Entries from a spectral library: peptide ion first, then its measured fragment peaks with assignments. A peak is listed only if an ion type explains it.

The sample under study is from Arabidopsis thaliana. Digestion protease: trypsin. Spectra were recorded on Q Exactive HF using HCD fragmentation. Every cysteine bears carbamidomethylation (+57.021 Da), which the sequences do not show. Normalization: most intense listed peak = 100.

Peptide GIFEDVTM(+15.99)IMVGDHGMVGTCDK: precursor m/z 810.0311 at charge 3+
```
    102.056 17 = E immonium
    110.072 6 = H immonium
    120.081 100 = F immonium
    129.103 15 = y1-H2O
    130.087 3 = y1-NH3
    143.118 57 = a2
    147.113 12 = y1
    171.113 19 = b2
    318.182 17 = b3
    392.145 32 = internal FED
    580.239 13 = y5
    588.744 4 = y11++
    638.280 4 = y12++
    679.303 4 = y6
    703.793 4 = y13++
    760.341 4 = y14++
    833.859 4 = y15++
    867.360 5 = y8
    884.384 24 = y16++
    933.909 5 = y17++
    991.429 17 = y18++
    1004.441 5 = y9
    1023.954 4 = y19-CH4SO++
    1055.943 9 = y19++
    1129.487 11 = y20++
    1176.470 20 = y11
    1275.541 10 = y12
    1406.575 4 = y13
```
Certainty: very strong